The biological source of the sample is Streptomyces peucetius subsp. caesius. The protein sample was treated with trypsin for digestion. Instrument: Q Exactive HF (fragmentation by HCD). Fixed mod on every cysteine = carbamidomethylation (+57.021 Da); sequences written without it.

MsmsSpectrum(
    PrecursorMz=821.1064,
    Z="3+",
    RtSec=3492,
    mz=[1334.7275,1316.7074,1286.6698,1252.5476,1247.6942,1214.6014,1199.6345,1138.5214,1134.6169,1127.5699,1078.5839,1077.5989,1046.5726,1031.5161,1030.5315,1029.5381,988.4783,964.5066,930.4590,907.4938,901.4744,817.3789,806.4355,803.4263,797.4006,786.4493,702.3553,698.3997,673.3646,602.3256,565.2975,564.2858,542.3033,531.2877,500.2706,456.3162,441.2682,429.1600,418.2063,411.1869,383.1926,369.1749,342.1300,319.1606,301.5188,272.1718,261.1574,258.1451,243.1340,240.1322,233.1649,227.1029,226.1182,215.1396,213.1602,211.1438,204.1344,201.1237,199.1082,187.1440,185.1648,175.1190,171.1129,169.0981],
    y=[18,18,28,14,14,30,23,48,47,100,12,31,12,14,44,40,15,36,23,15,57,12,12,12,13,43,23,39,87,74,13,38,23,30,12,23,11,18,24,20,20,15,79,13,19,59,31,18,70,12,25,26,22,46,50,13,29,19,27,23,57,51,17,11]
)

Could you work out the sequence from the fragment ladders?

Precursor neutral mass is 2460.297 Da (m/z 821.1064, charge state 3+).

y-ion series, C-terminus onward, starting at 19.018 (water plus a proton):
y1 175.1190: +156.1012 = R
y3 418.2063: +243.0873 = a gap, perhaps D + Q, or E + N, or G + W
y4 531.2877: +113.0814 = L/I
y5 602.3256: +71.0379 = A
y6 673.3646: +71.0390 = A
y7 786.4493: +113.0847 = L/I
y8 901.4744: +115.0251 = D
y9 1030.5315: +129.0571 = E
y10 1127.5699: +97.0384 = P
y11 1214.6014: +87.0315 = S
MH+ - last y ion: 1246.70 = residues left unassigned

Here is the b series, read from the N-terminus and starting from a proton (1.007):
b2 213.1602: +212.1529 = a gap, perhaps L/I + V
b4 441.2682: +228.1080 = a gap, perhaps D + L/I, or E + V, or M + P
b 806.4355: +365.1673 = residues left unassigned
b 907.4938: +101.0583 = T
b 964.5066: +57.0128 = G
b 1077.5989: +113.0923 = L/I
b 1134.6169: +57.0180 = G
b 1247.6942: +113.0773 = L/I
b 1334.7275: +87.0333 = S

Combined: [212.1529 Da][228.1080 Da][365.1673 Da]TGLGLSPEDLAAL[243.0873 Da]R. These steps give only the mass of each gap. Mass does not tell L from I, so L stands for either.

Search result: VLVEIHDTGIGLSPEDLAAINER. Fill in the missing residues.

The gap of 212.1529 is VL, calculated 212.152.
The gap of 228.1080 is VE, calculated 228.111.
The gap of 365.1673 is IHD, calculated 365.170.
The gap of 243.0873 is NE, calculated 243.086.
Peptide mass: 2460.286 Da (calculated).

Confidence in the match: almost certain
Assigned peaks:
1127.5699	y10
673.3646	y6
342.1300	internal PED
602.3256	y5
243.1340	internal EI
901.4744	y8
185.1648	a2
175.1190	y1
213.1602	b2
1134.6169	b11
215.1396	internal EI-CO
1030.5315	y9
786.4493	y7
564.2858	y10^2
964.5066	b9
1077.5989	b10
1214.6014	y11
531.2877	y4
199.1082	internal PE-CO
227.1029	internal PE
418.2063	y3
201.1237	internal LS
1316.7074	b13-H2O
1334.7275	b13
429.1600	internal SPED
258.1451	internal GLS
171.1129	internal GI
907.4938	b8
1247.6942	b12
806.4355	b7
240.1322	internal GLS-H2O
441.2682	b4